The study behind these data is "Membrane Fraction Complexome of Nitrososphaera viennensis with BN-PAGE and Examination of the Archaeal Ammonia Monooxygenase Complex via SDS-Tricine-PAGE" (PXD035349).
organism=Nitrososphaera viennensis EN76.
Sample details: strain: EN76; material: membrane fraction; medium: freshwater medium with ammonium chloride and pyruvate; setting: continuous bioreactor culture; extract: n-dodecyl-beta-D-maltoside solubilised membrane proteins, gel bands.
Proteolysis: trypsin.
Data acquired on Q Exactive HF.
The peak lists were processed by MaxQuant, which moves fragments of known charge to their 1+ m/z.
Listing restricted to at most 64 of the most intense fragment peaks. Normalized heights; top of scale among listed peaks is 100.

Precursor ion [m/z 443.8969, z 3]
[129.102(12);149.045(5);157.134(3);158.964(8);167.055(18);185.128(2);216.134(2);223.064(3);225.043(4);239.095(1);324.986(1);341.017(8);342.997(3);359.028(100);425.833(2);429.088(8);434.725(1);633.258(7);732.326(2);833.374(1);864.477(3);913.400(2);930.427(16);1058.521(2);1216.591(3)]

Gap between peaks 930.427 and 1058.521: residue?
Gap 128.094: lysine (K), residue mass 128.095.

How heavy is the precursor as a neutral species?
1328.669 Da, obtained as 3 × (m/z − 1.00728).

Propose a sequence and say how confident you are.
* IASKPTVGGDRDN (near certain, 99%)

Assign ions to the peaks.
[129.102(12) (n/a);149.045(5) (n/a);157.134(3) (a2);158.964(8) (n/a);167.055(18) (n/a);185.128(2) (b2);216.134(2) (n/a);223.064(3) (n/a);225.043(4) (n/a);239.095(1) (n/a);324.986(1) (n/a);341.017(8) (n/a);342.997(3) (n/a);359.028(100) (n/a);425.833(2) (n/a);429.088(8) (n/a);434.725(1) (n/a);633.258(7) (y6);732.326(2) (y7);833.374(1) (y8);864.477(3) (n/a);913.400(2) (y9-NH3);930.427(16) (y9);1058.521(2) (y10);1216.591(3) (y12)]

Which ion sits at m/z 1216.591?
Peak at m/z 1216.591, assigned y12: the last 12 residues (ASKPTVGGDRDN), charge 1+.

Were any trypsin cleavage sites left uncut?
The number of missed sites is 1: after R11.

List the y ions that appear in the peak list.
y6, y7, y8, y9, y10 and y12.